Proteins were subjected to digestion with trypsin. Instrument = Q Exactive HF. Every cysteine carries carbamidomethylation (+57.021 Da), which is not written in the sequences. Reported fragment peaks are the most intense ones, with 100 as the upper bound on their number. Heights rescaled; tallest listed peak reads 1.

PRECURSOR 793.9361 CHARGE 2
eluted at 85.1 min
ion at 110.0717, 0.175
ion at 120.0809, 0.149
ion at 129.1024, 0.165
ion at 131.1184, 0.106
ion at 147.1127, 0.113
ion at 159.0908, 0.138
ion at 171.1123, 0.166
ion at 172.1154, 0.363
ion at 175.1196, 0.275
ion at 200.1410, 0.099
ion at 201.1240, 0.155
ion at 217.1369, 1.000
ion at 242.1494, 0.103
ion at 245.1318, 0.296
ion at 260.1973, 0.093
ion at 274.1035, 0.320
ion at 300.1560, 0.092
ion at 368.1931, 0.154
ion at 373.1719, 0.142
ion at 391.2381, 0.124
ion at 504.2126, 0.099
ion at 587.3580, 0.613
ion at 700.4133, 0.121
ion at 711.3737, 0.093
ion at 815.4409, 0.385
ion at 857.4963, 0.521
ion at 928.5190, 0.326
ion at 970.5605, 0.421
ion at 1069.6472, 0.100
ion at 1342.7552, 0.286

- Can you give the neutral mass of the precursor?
  1585.858 Da, i.e. (m/z − 1.00728) × 2.

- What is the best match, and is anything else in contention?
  {"MISGEVLGNVPVMLK": "firm, 99%"}

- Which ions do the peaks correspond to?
  y(1)-H2O at 129.10; y(1) at 147.11; internal LG at 171.11; internal IS at 201.12; a(2) at 217.14; b(2) at 245.13; y(2) at 260.20; internal SGE at 274.10; internal GNVP at 368.19; internal SGEV at 373.17; y(3) at 391.24; y(5) at 587.36; y(8) at 857.50; y(10) at 1069.65; y(13) at 1342.76